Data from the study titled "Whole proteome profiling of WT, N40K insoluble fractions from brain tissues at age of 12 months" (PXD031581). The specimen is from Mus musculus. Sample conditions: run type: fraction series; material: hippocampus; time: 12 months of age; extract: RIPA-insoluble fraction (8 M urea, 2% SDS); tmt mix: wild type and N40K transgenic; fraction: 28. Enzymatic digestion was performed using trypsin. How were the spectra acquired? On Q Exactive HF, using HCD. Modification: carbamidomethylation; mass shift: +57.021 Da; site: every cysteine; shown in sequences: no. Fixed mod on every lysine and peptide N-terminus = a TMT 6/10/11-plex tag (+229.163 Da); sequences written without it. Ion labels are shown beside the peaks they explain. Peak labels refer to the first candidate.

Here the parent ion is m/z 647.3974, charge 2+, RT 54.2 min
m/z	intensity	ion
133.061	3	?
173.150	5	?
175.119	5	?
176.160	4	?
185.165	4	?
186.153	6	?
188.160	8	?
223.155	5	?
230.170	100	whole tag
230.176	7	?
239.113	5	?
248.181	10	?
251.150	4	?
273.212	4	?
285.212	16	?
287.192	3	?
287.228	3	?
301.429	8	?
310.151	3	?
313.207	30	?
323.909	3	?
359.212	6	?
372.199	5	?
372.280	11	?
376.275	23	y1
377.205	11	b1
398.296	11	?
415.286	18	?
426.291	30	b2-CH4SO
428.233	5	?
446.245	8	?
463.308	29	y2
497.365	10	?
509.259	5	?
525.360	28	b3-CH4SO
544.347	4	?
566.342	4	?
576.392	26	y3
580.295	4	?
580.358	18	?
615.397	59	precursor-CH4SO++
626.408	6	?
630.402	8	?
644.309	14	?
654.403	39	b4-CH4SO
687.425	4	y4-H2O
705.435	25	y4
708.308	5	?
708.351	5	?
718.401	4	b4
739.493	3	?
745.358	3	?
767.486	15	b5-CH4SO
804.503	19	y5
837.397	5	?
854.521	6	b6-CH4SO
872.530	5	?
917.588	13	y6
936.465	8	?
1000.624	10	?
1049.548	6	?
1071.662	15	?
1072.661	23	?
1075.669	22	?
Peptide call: M[+15.9949]LVELSK
Confidence: 99%
Modifications: oxidation on M1
Chemical formula: C52[13C]8H106N10[15N]2O16S
Monoisotopic mass: 1292.7780 Da
Error: +1.8 ppm
Share of listed intensity explained: 53%
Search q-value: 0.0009
Source protein: T-complex protein 1 subunit delta (Cct4, P80315)
Species: Mus musculus
Observed mass: 1292.780 Da
Residues whose order the peaks leave open: none